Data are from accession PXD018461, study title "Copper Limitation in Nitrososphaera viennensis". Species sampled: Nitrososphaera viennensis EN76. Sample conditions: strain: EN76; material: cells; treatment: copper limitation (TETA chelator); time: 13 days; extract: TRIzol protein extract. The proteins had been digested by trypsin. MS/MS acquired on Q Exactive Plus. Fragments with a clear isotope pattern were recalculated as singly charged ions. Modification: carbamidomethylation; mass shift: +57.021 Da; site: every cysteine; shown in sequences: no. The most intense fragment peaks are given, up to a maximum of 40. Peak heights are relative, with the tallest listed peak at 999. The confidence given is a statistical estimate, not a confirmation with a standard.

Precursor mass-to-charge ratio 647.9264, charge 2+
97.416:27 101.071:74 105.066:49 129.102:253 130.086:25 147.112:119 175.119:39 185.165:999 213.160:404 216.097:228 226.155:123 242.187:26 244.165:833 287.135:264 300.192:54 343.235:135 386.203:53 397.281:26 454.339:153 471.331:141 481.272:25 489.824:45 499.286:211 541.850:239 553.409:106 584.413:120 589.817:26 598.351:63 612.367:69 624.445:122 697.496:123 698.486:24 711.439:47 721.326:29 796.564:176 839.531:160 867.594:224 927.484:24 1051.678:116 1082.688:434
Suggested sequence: LVSQAVLIKVPK, 99%
Precursor mass error: -0.1 ppm | Explained intensity: 89% | Source protein: Putative cyclase (NVIE_029140, A0A060HUU0) | Observed mass: 1293.838 Da | Stretches of unproven order: L1-V2
Peak assignments: 147.112 [y_1]; 244.165 [y_2]; 343.235 [y_3]; 471.331 [y_4]; 584.413 [y_5]; 697.496 [y_6]; 796.564 [y_7]; 867.594 [y_8]; 1082.688 [y_10]; 541.850 [y_10²⁺]; 213.160 [b_2]; 300.192 [b_3]; 499.286 [b_5]; 598.351 [b_6]; 711.439 [b_7]; 1051.678 [b_10]; 129.102 [y_1-H2O]; 130.086 [y_1-NH3]; 226.155 [y_2-H2O]; 489.824 [y_9-NH3²⁺]; 481.272 [b_5-H2O]; 185.165 [a_2]; 216.097 [int. SQ]; 242.187 [int. IK]; 287.135 [int. SQA]; 386.203 [int. VSQA]; 397.281 [int. AVLI]; 454.339 [int. VLIK]; 101.071 [immonium Q]